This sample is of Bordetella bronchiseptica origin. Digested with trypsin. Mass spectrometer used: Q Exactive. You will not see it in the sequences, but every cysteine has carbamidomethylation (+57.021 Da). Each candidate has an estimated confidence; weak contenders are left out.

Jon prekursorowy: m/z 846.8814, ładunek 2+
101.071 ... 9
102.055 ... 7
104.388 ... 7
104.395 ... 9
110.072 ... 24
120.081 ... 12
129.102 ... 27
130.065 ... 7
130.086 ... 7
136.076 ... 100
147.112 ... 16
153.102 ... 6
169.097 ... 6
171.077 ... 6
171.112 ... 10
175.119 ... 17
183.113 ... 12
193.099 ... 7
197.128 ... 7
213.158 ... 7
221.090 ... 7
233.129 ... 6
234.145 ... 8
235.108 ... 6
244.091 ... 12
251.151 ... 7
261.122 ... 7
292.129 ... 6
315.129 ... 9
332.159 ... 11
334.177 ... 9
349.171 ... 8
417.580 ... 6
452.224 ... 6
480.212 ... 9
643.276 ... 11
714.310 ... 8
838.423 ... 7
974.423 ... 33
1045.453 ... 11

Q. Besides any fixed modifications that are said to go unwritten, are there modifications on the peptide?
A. No, there is none to report.

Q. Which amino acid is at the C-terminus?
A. K (lysine).

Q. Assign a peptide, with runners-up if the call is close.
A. IGYANEAPYAYMDSK, probability 99%

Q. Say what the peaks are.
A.
147.112,y1
234.145,y2
349.171,y3
480.212,y4
643.276,y5
714.310,y6
974.423,y8
1045.453,y9
171.112,b2
334.177,b3
129.102,y1-H2O
130.086,y1-NH3
153.102,b2-H2O
169.097,internal AP
193.099,internal GY-CO
221.090,internal GY
233.129,internal PY-CO
235.108,internal YA
244.091,internal NE
261.122,internal PY
292.129,internal GYA
315.129,internal ANE
332.159,internal APY
102.055,imm. E
136.076,imm. Y

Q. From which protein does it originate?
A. Ectoine/hydroxyectoine ABC transporter solute-binding protein EhuB (ehuB, A0ABR4RCE2), residues 57 to 71.